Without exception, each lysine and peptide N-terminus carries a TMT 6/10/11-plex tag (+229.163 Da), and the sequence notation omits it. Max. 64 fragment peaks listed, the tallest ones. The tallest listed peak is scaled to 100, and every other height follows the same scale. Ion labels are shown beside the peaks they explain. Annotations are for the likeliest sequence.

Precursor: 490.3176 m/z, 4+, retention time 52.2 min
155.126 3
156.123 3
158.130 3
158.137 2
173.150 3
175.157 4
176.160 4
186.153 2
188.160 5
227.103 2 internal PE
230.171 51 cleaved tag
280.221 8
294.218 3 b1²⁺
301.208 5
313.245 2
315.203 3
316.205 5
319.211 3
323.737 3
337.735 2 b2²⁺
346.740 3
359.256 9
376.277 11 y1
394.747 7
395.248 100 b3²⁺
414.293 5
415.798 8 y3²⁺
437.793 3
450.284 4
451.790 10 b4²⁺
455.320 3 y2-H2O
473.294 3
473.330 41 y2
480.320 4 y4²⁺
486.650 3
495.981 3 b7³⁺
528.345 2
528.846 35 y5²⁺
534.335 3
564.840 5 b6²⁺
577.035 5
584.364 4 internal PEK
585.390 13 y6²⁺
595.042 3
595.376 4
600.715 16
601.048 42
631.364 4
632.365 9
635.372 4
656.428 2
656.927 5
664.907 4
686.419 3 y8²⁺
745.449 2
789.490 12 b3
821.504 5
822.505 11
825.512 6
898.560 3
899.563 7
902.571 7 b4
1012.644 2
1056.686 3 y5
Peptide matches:
- KSDIPEKPK, 0.99
Mods: only the fixed ones; Molecular formula: C78[13C]16H160N16[15N]4O23; Calculated monoisotopic mass: 1957.2383 Da; Error: +1.5 ppm; Share of listed intensity explained: 58%; Bond coverage: 8 of 8; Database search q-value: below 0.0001; Neutral mass: 1957.241 Da; Residues the ladder does not order: none

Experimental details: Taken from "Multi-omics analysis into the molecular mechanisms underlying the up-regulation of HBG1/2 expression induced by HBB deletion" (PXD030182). The biological source of the sample is Homo sapiens. Conditions of this sample: strain: HUDEP2; material: cells; mixed conditions: wild type and HBB knockout. Proteins were cut into peptides with trypsin. Fragmentation by HCD; spectra measured on LTQ Orbitrap.